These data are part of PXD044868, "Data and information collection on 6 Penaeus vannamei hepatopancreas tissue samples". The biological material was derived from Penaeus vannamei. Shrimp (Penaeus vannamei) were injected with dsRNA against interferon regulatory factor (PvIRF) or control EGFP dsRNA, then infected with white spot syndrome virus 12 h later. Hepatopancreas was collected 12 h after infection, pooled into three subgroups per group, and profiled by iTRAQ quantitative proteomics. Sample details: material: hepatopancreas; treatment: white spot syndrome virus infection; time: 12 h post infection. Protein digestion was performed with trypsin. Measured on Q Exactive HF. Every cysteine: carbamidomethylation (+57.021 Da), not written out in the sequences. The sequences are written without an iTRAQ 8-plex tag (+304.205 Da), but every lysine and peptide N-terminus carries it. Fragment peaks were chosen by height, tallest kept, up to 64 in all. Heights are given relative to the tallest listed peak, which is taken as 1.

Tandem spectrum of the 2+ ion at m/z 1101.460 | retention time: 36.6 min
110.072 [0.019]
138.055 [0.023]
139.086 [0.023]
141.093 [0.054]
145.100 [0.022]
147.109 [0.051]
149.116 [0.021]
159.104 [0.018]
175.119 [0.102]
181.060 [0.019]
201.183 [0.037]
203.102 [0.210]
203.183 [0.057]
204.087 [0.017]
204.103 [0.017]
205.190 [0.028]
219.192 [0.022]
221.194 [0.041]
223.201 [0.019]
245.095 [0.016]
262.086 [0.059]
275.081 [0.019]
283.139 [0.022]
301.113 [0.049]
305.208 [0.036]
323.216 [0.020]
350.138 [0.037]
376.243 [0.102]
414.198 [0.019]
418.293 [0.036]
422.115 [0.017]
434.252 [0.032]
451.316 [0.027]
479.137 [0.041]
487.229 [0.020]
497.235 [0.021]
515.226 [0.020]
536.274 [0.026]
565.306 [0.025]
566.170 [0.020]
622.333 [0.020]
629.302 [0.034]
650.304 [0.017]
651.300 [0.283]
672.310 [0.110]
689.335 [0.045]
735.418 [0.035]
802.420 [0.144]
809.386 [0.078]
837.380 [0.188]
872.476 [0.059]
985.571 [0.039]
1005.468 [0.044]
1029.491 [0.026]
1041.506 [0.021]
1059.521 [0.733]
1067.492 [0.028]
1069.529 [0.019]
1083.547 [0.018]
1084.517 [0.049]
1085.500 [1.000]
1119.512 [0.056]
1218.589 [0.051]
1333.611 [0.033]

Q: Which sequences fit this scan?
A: ACDWPANVDTSGCNM[+15.9949]PS
Conf.: confident, 99%

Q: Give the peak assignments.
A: [(651.300, "b3"), (203.102, "y2"), (837.380, "b4"), (376.243, "b1"), (809.386, "a4"), (1119.512, "b7"), (1218.589, "b8"), (1005.468, "b6"), (479.137, "internal-GCNM[+15.9949]"), (350.138, "y3"), (305.208, "tag ion"), (1333.611, "b9"), (536.274, "b2"), (283.139, "internal-PAN"), (497.235, "internal-PANVD"), (422.115, "internal-CNM[+15.9949]")]

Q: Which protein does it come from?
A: chitinase (B5B0D3), residues 505 to 521; number of other genes with the same peptide: 1.

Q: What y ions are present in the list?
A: y2 and y3.

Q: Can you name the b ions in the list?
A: b1, b2, b3, b4, b6, b7, b8 and b9.

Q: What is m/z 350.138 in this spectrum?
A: m/z 350.138 is y3: the last 3 residues (MPS), charge 1+.